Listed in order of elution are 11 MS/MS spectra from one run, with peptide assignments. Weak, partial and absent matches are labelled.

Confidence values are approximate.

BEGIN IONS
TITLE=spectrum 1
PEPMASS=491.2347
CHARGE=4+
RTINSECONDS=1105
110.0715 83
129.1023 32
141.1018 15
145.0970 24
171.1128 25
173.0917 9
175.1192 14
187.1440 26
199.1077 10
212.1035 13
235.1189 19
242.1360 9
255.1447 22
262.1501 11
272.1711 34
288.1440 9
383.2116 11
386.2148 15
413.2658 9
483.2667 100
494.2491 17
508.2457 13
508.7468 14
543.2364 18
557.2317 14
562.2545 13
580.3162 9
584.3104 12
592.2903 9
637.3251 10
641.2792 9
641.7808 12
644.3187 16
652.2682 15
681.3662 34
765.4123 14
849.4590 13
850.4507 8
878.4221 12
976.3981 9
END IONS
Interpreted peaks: y1 +R at 175.1192; y2 +P at 272.1711; y3 +N at 386.2148; y4 +P at 483.2667; y4(2+) at 242.1360; y5 +T at 584.3104; y6 +P at 681.3662; y8 +PA at 849.4590; b2 +TA at 173.0917; b8 at 976.3981; b9(2+) +H at 557.2317; b11(2+) +PA at 641.2792; y2-NH3 at 255.1447; b6-H3PO4 at 644.3187; b8-H3PO4 at 878.4221; b9-H3PO4(2+) at 508.2457; b11-H3PO4(2+) at 592.2903; a2 at 145.0970; int PT-CO at 171.1128; int PT at 199.1077; int PN at 212.1035; int PH at 235.1189; H immonium at 110.0715; b9-H3PO4(2+) 13C at 508.7468; b11(2+) 13C at 641.7808
Rank 1: TAM[+15.9949]RVS[+79.9663]PHHPAPTPNPR 0.90
Calculated mass: 1960.9091 Da | Mass error: +0.3 ppm | From protein: Runt-related transcription factor 1 (RUNX1, Q01196) | Organism: Homo sapiens | Residues the ladder does not order: T1-A2, M3-H8, P10-A11

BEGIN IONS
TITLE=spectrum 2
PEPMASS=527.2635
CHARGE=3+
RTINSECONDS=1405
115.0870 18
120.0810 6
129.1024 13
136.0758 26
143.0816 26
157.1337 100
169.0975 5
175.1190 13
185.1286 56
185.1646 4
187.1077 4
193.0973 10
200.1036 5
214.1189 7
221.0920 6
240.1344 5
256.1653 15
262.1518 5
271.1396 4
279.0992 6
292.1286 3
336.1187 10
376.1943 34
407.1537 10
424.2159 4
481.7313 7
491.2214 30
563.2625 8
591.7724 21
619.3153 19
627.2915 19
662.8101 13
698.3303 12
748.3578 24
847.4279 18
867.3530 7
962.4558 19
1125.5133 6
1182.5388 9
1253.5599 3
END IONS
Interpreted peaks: y1 +R at 175.1190; y2 +S at 262.1518; y3 +N at 376.1943; y4 +N[+0.9840] at 491.2214; y5 +K at 619.3153; y6 +E at 748.3578; y7 +V at 847.4279; y7(2+) at 424.2159; y8 +D at 962.4558; y8(2+) at 481.7313; y9 +Y at 1125.5133; y9(2+) at 563.2625; y10 +G at 1182.5388; y10(2+) at 591.7724; y11(2+) +A at 627.2915; y12(2+) +A at 662.8101; y13(2+) +A at 698.3303; b2 +AL at 185.1286; b3 +A at 256.1653; a2 at 157.1337; int AA-CO at 115.0870; int AA at 143.0816; int GY-CO at 193.0973; int AAG at 200.1036; int AAA at 214.1189; int GY at 221.0920; int AAAG at 271.1396; int YD at 279.0992; int AGY at 292.1286; int GYD at 336.1187; int AGYD at 407.1537; Y immonium at 136.0758
Rank 1: ALAAAGYDVEKN[+0.9840]NSR 0.95
Calculated mass: 1578.7638 Da | Mass error: +3.1 ppm | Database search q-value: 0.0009 | Residues the ladder does not order: A1-L2

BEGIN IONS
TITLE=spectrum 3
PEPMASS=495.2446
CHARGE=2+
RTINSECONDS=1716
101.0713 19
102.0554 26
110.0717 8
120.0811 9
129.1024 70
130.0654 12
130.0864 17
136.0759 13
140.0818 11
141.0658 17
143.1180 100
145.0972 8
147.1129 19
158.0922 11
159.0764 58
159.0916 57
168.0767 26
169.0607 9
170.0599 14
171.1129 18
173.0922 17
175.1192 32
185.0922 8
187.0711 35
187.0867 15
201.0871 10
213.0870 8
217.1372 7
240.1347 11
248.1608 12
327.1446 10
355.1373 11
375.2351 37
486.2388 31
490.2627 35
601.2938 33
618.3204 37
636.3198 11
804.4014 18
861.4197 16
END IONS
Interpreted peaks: y1 +R at 175.1192; y3 +SI at 375.2351; y4 +N[+0.9840] at 490.2627; y5 +Q at 618.3204; y6 +W at 804.4014; y7 +G at 861.4197; y5-NH3 at 601.2938; b2-H2O at 168.0767; b2-NH3 at 169.0607; b3-NH3 at 355.1373; a1 at 101.0713; a2 at 158.0922; parent-H2O(2+) at 486.2388; W immonium at 159.0916
Rank 1: QGWQN[+0.9840]SIR 0.99
Calculated mass: 988.4726 Da | Mass error: +2.0 ppm | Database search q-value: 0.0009 | Residues the ladder does not order: S6-I7

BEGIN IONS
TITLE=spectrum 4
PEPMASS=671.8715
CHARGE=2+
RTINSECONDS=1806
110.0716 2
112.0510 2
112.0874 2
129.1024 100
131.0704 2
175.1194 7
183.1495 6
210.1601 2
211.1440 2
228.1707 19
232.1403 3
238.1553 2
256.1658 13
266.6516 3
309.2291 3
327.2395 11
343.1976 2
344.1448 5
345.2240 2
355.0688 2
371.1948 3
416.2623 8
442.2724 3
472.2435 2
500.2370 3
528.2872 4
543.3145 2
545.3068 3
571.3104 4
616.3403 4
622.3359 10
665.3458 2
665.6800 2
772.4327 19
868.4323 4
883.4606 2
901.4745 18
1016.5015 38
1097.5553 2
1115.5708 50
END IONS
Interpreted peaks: y1 +R at 175.1194; y2 +G at 232.1403; y3 +L at 345.2240; y4 +A at 416.2623; y6 +GE[+14.0157] at 616.3403; y8 +VG at 772.4327; y9 +E at 901.4745; y10 +D at 1016.5015; y11 +V at 1115.5708; y12(2+) +K at 622.3359; b2 +VK at 228.1707; b3 +V at 327.2395; b5 +DE at 571.3104; y9-H2O at 883.4606; y10-NH3(2+) at 500.2370; y11-H2O at 1097.5553; b2-H2O at 210.1601; b2-NH3 at 211.1440; b3-H2O at 309.2291; a5 at 543.3145; int KVD at 343.1976; int VDE at 344.1448; int KVDE at 472.2435; R-NH3 immonium at 112.0874
Rank 1: VKVDEVGGE[+14.0157]ALGR 0.75; else other 0.25

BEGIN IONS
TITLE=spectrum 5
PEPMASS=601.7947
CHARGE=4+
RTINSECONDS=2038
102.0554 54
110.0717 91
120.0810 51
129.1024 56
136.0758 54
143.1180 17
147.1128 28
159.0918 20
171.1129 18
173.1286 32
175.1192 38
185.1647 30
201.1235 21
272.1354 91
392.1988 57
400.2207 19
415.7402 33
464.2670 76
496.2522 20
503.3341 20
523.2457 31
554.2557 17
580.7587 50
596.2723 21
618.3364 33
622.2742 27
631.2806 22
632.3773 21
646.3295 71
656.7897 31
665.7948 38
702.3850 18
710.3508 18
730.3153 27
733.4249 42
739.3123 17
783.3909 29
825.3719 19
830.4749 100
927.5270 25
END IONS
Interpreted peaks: y1 +K at 147.1128; y4 +TVR at 503.3341; y5 +E at 632.3773; y6 +T at 733.4249; y7 +P at 830.4749; y7(2+) at 415.7402; y8 +P at 927.5270; y8(2+) at 464.2670; b5 at 646.3295; b6 +H at 783.3909; b6(2+) at 392.1988; b8(2+) +FD at 523.2457; b9(2+) +D at 580.7587; b10(2+) +T at 631.2806; y1-H2O at 129.1024; b10-H2O(2+) at 622.2742; b11-H2O(2+) at 665.7948; b12-H2O(2+) at 730.3153; a5 at 618.3364; int TV-CO at 173.1286; int TV at 201.1235; E immonium at 102.0554; H immonium at 110.0717; F immonium at 120.0810
Rank 1: NR[+14.0157]DFVHFDDTSEPPTETVRK 0.50; else NRD[+14.0157]FVHFDDTSEPPTETVRK 0.35; else other 0.15
From protein: Alpha-2-macroglobulin (A2M, Q7SIH1) | Organism: Bos taurus

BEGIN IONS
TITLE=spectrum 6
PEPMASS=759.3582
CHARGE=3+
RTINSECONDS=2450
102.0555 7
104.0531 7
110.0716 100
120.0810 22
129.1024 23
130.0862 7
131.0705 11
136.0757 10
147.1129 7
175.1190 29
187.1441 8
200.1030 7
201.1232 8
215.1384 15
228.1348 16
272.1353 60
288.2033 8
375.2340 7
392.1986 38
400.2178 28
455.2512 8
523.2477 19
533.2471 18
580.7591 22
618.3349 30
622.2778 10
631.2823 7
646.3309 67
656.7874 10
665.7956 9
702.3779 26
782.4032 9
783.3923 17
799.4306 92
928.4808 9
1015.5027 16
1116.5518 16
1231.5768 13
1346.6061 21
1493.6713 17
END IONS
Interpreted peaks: y1 +R at 175.1190; y3 +TV at 375.2340; y6 +PTE at 702.3779; y7 +P at 799.4306; y7(2+) at 400.2178; y8 +E at 928.4808; y9 +S at 1015.5027; y10 +T at 1116.5518; y11 +D at 1231.5768; y12 +D at 1346.6061; y13 +F at 1493.6713; b5 at 646.3309; b6 +H at 783.3923; b6(2+) at 392.1986; b8(2+) +FD at 523.2477; b9(2+) +D at 580.7591; b10(2+) +T at 631.2823; y7-NH3 at 782.4032; b10-H2O(2+) at 622.2778; b11-H2O(2+) at 665.7956; a5 at 618.3349; int TV at 201.1232; E immonium at 102.0555; H immonium at 110.0716; F immonium at 120.0810
Rank 1: NR[+14.0157]DFVHFDDTSEPPTETVR 0.40; else NRD[+14.0157]FVHFDDTSEPPTETVR 0.30; else other 0.30

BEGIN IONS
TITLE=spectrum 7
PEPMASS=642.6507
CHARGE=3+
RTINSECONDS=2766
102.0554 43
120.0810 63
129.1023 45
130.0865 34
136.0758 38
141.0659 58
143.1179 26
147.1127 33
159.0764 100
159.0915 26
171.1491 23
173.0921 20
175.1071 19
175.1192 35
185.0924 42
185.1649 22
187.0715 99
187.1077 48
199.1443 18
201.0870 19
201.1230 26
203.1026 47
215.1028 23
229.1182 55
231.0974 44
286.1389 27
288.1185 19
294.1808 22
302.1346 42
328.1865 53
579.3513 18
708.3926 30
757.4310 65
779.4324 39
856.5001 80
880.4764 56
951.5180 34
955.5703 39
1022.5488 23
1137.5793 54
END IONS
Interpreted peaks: y1 +K at 147.1127; y2 +F at 294.1808; y4 +K[+58.0055]V at 579.3513; y5 +E at 708.3926; y6 +A at 779.4324; y7 +T at 880.4764; y8 +A at 951.5180; y9 +A at 1022.5488; y10 +D at 1137.5793; b2 +GE at 187.0715; b3 +T at 288.1185; y1-H2O at 129.1023; y1-NH3 at 130.0865; a2 at 159.0764; int AVD at 286.1389; int TEA at 302.1346; E immonium at 102.0554; F immonium at 120.0810
Rank 1: GETTTEAVDAATAEK[+58.0055]VFK 0.75; else other 0.25

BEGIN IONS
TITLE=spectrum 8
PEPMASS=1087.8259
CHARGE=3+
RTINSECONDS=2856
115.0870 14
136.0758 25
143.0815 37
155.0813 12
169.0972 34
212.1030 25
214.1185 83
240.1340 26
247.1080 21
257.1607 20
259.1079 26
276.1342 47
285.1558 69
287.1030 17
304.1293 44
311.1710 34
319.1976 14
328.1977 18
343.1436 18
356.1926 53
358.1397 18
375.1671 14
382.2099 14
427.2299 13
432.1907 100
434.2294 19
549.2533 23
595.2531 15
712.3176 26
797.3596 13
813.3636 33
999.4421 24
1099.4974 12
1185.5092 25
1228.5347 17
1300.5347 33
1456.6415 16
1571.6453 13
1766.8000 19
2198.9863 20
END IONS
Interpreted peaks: y5 at 432.1907; y6 +Y at 595.2531; y12 at 1228.5347; y21(2+) at 1099.4974; b2 +AA at 143.0815; b3 +A at 214.1185; b4 +A at 285.1558; b5 +A at 356.1926; b6 +A at 427.2299; a2 at 115.0870; a4 at 257.1607; a5 at 328.1977; int PGG at 212.1030; int PGGM at 343.1436; int YPGG at 375.1671; Y immonium at 136.0758
Rank 1: AAAAAAGGGYTAMPAPMSVYSHPAHAEQYPGGMA 0.90
Calculated mass: 3260.4478 Da | Mass error: +2.5 ppm | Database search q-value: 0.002 | From protein: Forkhead box protein C1 (FOXC1, Q12948) | Organism: Homo sapiens | Residues the ladder does not order: G7-M13, P14-H22, P23-Q28, P30-A34

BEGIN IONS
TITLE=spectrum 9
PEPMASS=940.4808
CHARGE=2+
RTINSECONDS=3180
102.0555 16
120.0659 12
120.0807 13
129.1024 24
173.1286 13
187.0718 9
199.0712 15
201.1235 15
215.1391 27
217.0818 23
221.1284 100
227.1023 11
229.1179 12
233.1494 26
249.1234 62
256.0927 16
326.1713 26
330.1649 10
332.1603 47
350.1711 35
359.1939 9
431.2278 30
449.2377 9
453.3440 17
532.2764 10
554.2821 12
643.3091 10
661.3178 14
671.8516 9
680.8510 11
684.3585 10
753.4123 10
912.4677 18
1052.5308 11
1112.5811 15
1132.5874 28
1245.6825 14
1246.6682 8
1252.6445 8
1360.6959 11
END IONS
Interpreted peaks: y1 +T at 120.0659; y2 +L at 233.1494; b2 +TF at 249.1234; b3 +T at 350.1711; b4 +V at 449.2377; b10 at 1132.5874; b11 +I at 1245.6825; b12 +D at 1360.6959; b12(2+) at 680.8510; y1-H2O at 102.0555; y2-H2O at 215.1391; b3-H2O at 332.1603; b4-H2O at 431.2278; b5-H2O at 532.2764; b6-H2O at 661.3178; b12-H2O(2+) at 671.8516; a2 at 221.1284; int TV-CO at 173.1286; int DA at 187.0718; int SE-H2O at 199.0712; int TV at 201.1235; int SE at 217.0818; int PE at 227.1023; int EV at 229.1179; int PEV at 326.1713; int VTE at 330.1649; int TEK at 359.1939; int PEVID at 554.2821; F immonium at 120.0807
Rank 1: TFTVTEKPEVIDASELT 0.99
Calculated mass: 1878.9462 Da | Mass error: +0.4 ppm | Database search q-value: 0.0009 | From protein: Immunoglobulin G-binding protein G (spg, P06654) | Organism: Streptococcus sp. | Residues the ladder does not order: T1-F2, T5-V10, A13-E15

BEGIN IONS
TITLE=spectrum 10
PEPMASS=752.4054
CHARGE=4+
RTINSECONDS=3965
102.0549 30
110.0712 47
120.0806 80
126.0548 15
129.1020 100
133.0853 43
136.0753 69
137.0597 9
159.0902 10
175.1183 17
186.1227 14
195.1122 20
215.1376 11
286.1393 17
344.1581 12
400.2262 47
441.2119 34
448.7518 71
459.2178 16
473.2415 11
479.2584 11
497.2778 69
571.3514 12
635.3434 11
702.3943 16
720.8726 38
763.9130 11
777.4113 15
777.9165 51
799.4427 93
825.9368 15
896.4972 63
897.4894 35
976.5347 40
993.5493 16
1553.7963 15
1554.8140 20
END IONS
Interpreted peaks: y1 +R at 175.1183; y3(2+) +PV at 186.1227; y5 +LS at 571.3514; y6 +M at 702.3943; y7 +P at 799.4427; y7(2+) at 400.2262; y8 +P at 896.4972; y8(2+) at 448.7518; y9 +P at 993.5493; y9(2+) at 497.2778; b6 at 635.3434; b9 +LLD at 976.5347; b13(2+) at 720.8726; b14(2+) +L at 777.4113; b15(2+) +P at 825.9368; int PP at 195.1122; int LGD at 286.1393; int PPYT at 459.2178; int DHLL at 479.2584; E immonium at 102.0549; H immonium at 110.0712; Y immonium at 136.0753; b14(2+) 13C at 777.9165
Rank 1: VLGDHLLLDPTHELPPYTPPPMLSPVR as its M+2 isotope 0.90
Calculated mass: 3003.5892 Da | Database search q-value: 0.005 | From protein: Transcriptional-regulating factor 1 (TRERF1, Q96PN7) | Organism: Homo sapiens | Residues the ladder does not order: V1-L6, L7-D9, P10-E13, P16-T18, L23-S24, P25-V26

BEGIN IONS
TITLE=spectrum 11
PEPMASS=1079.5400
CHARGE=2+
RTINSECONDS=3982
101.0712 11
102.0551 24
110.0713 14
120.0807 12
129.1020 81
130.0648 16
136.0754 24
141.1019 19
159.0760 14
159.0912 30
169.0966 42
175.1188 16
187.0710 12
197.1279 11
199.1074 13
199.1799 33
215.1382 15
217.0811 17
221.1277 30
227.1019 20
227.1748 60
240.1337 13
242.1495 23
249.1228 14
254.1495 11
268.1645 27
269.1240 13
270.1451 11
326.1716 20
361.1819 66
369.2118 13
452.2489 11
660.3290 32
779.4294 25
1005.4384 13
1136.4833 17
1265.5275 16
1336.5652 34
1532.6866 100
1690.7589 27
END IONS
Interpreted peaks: y1 +R at 175.1188; y3 +GE at 361.1819; y6 +AID at 660.3290; y9 +TED at 1005.4384; y10 +M at 1136.4833; y11 +Q[+0.9840] at 1265.5275; y12 +A at 1336.5652; y14 +PV at 1532.6866; y16 +GT at 1690.7589; b2 +IL at 227.1748; a2 at 199.1799; int GT at 159.0760; int DA at 187.0710; int PV at 197.1279; int TP at 199.1074; int LQ at 242.1495; int PVA at 268.1645; int TPVA at 369.2118; Q immonium at 101.0712; E immonium at 102.0551
Rank 1: ILLQGTPVAQ[+0.9840]MTEDAIDGER 0.99
Calculated mass: 2157.0623 Da | Mass error: +1.4 ppm | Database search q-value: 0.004 | From protein: Complement C3 (C3, Q2UVX4) | Organism: Bos taurus | Residues the ladder does not order: L3-Q4, G5-T6, P7-V8, T12-D14, A15-D17, G18-E19

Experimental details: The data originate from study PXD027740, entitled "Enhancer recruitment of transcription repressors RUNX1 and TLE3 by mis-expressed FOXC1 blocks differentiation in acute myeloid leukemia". The sample was obtained from Homo sapiens. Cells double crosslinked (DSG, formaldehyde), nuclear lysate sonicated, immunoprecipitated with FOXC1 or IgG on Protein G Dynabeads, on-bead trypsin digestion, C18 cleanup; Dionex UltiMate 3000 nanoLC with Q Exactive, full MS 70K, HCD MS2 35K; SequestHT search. The sample: strain: Fujioka; material: cultured cells, crosslinked nuclear lysate; clinical group: acute myeloid leukemia; treatment: FOXC1 antibody pull-down; extract: RIME immunoprecipitate. Enzyme used for proteolysis: trypsin. Peptides were fragmented with HCD and the spectra were recorded on Q Exactive.